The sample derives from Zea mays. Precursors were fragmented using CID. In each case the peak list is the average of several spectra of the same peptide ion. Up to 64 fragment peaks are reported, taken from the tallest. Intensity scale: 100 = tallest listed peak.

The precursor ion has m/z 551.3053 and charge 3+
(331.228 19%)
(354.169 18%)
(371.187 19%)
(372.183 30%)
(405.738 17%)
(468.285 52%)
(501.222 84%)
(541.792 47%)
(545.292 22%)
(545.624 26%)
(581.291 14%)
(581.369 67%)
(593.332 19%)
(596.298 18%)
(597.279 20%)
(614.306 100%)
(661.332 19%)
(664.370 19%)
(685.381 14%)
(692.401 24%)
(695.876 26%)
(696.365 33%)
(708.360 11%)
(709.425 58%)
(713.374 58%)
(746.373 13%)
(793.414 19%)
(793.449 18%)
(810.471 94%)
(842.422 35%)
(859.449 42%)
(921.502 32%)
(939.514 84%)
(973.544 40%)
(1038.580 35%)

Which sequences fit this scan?
DKQEIVETQLHLAK - almost certain

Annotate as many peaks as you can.
331.228 y3; 468.285 y4; 581.369 y5; 709.425 y6; 810.471 y7; 405.738 y7++; 939.514 y8; 1038.580 y9; 372.183 b3; 501.222 b4; 614.306 b5; 713.374 b6; 661.332 b11++; 692.401 y6-NH3; 793.449 y7-NH3; 921.502 y8-H2O; 695.876 y12-H2O++; 354.169 b3-H2O; 596.298 b5-H2O; 597.279 b5-NH3; 685.381 a6; 545.292 p-H2O+++; 545.624 p-NH3+++; 371.187 QEI internal

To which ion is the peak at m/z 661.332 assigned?
m/z 661.332 = b11++; the first 11 residues (DKQEIVETQLH), charge 2+.